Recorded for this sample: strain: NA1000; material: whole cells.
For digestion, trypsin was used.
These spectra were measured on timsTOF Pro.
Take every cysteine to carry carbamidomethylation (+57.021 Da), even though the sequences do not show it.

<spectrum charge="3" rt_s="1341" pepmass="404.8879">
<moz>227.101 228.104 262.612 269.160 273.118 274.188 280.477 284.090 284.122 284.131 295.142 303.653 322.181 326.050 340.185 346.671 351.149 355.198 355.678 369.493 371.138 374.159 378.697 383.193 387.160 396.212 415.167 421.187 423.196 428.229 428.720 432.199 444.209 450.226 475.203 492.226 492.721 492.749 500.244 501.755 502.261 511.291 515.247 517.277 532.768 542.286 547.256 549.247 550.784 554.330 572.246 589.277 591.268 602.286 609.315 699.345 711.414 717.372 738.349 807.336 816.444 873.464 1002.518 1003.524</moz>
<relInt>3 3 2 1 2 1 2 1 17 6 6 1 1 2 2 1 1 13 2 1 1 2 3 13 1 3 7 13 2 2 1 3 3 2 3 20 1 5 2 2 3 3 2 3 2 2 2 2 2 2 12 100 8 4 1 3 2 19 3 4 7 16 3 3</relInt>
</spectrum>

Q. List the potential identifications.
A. LPEGVKPAMDR (confidence 99%)

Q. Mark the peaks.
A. int. PE = 227.101; y2-NH3 = 273.118; int. PEG = 284.122; y5++ = 295.142; b3-H2O = 322.181; b3 = 340.185; int. PEGV = 383.193; int. PAMD = 415.167; y3 = 421.187; y8-H2O++ = 428.229; y8-NH3++ = 428.720; y4-NH3 = 475.203; y4 = 492.226; y9-H2O++ = 492.749; y9++ = 501.755; int. PEGVK = 511.291; y5-NH3 = 572.246; y5 = 589.277; y6 = 717.372; y7 = 816.444; y8 = 873.464; y9 = 1002.518; y9 13C = 1003.524

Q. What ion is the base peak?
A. The peak at m/z 589.277 comes from y5, that is, the last 5 residues (PAMDR), charge 1+.

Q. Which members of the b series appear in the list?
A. b3.